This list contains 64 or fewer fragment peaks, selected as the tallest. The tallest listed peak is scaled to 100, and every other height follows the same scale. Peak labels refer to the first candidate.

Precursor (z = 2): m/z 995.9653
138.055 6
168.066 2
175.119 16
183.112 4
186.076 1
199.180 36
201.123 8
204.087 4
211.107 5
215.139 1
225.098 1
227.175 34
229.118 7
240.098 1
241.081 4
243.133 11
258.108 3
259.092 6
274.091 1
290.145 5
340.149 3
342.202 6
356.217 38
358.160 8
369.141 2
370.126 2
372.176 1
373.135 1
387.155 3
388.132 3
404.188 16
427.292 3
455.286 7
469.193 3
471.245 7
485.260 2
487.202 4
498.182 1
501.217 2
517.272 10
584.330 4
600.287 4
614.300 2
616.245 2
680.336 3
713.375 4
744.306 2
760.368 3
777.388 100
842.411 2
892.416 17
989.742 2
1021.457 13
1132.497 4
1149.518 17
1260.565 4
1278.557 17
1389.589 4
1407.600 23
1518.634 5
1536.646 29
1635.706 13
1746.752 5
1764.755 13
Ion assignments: y_1 = 175.119, y_2 = 290.145, y_3 = 404.188, y_4 = 517.272, y_5 = 680.336, y_6 = 777.388, y_7 = 892.416, y_8 = 1021.457, y_9 = 1149.518, y_10 = 1278.557, y_11 = 1407.600, y_12 = 1536.646, y_13 = 1635.706, y_14 = 1764.755, b_2 = 227.175, b_3 = 356.217, b_4 = 455.286, b_5 = 584.330, b_6 = 713.375, b_7 = 842.411, y_6-NH3 = 760.368, y_9-NH3 = 1132.497, y_11-H2O = 1389.589, y_12-H2O = 1518.634, y_14-H2O = 1746.752, a_2 = 199.180, a_4 = 427.292, internal EV-CO = 201.123, internal EV-H2O = 211.107, internal IE-CO = 215.139, internal EV = 229.118, internal EQ-H2O = 240.098, internal EE-H2O = 241.081, internal IE = 243.133, internal EQ = 258.108, internal EE = 259.092, internal EVE-H2O = 340.149, internal IEV = 342.202, internal EVE = 358.160, internal EEE-H2O = 370.126, internal QED = 373.135, internal EEE = 388.132, internal IEVE = 471.245, internal EVEE = 487.202
Proposed peptide: IIEVEEEQEDPYLNDR (0.99)
Mods: none | Calculated monoisotopic mass: 1989.9167 Da | Precursor error: -0.3 ppm | Backbone bonds with an ion: 14 of 15 | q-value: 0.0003 | Source protein: Fibulin-1 (FBLN1, P23142) | Protein positions: 164-179 | Measured neutral mass: 1989.916 Da | Residues whose order the peaks leave open: none

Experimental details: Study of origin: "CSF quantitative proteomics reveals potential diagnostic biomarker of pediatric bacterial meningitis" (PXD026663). Sample organism: Homo sapiens. Experimental condition: material: cerebrospinal fluid. Proteins were proteolysed with trypsin. The instrument in this experiment was Q Exactive. The software merged each recognised isotope cluster into one peak at charge 1.